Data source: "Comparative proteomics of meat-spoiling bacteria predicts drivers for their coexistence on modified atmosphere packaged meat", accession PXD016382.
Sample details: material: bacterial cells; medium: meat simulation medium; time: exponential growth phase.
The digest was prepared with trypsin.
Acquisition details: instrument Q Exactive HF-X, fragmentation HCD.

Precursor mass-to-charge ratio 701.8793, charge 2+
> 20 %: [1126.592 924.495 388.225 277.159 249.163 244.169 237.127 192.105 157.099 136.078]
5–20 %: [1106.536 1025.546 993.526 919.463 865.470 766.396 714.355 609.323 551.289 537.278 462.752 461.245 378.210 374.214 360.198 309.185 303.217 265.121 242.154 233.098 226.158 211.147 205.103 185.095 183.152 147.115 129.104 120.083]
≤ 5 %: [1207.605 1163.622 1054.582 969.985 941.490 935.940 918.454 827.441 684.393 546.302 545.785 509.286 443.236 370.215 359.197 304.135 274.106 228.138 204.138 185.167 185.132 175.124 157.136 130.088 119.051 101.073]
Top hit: YITTPIYYPSGK [high]
Mods: none; Theoretical neutral mass: 1401.7180 Da; Mass error: +18.5 ppm; Backbone bonds with an ion: 9 of 11; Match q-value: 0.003; Specificity: one end was not made by the enzyme
Ion assignments: 129.104 y1-H2O | 130.088 y1-NH3 | 136.078 imm. Y | 147.115 y1 | 157.099 internal PS-CO | 183.152 internal PI-CO | 185.095 internal PS | 204.138 y2 | 211.147 internal PI | 249.163 a2 | 277.159 b2 | 360.198 b3-H2O | 370.215 y4-H2O | 374.214 internal PIY | 378.210 b3 | 388.225 y4 | 461.245 b4-H2O | 462.752 y8++ | 537.278 internal PIYY | 551.289 y5 | 714.355 y6 | 827.441 y7 | 924.495 y8 | 1025.546 y9 | 1126.592 y10